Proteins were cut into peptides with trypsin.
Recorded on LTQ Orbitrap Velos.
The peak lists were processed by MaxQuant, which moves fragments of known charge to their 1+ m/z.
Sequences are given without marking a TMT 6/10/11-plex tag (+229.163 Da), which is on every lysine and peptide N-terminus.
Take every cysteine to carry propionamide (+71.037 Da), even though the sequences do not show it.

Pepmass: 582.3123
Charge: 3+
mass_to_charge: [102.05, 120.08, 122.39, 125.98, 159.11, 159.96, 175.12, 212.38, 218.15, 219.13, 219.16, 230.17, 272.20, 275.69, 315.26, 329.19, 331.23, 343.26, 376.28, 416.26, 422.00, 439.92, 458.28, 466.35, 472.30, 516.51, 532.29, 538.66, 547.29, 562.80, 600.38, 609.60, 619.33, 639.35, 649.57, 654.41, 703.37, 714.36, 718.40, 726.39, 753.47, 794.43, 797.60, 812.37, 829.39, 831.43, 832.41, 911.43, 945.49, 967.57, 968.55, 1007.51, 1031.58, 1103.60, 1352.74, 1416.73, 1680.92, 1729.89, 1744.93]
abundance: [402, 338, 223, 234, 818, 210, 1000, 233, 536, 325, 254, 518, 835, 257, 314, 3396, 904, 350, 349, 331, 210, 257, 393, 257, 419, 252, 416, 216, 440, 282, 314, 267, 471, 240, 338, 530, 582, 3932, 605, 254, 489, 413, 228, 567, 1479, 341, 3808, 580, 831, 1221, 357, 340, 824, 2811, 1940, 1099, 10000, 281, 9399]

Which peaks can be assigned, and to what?
mz,ion
175.12,y1+ +R
329.19,y3+ +GP
714.36,y7+
829.39,y8+ +N[Deamidated]
343.26,b1+ +L
472.30,b2+ +E
619.33,b3+ +M[Oxidation]
718.40,b4+ +V
1031.58,b7+ +VVN[Deamidated]
1416.73,b11+
812.37,y8-NH3+
911.43,y9-NH3+
654.41,b4-CH4SO+
753.47,b5-CH4SO+
967.57,b7-CH4SO+
1352.74,b11-CH4SO+
315.26,a1+
1744.93,precursor+
102.05,imm(E)
230.17,tag ion

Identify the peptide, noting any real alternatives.
LEM[Oxidation]VVVN[Deamidated]GRGDGPR
Est. probability: 0.99

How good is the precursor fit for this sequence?
The computed m/z is 582.3120; the error is therefore +0.6 ppm.

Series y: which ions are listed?
y1, y3, y7 and y8.

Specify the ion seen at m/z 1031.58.
The peak at m/z 1031.58 belongs to b7+, i.e. the first 7 residues (LEMVVVN), charge 1+.

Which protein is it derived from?
Neurofascin (Nfasc, A0A087WPX3), residues 906 to 919.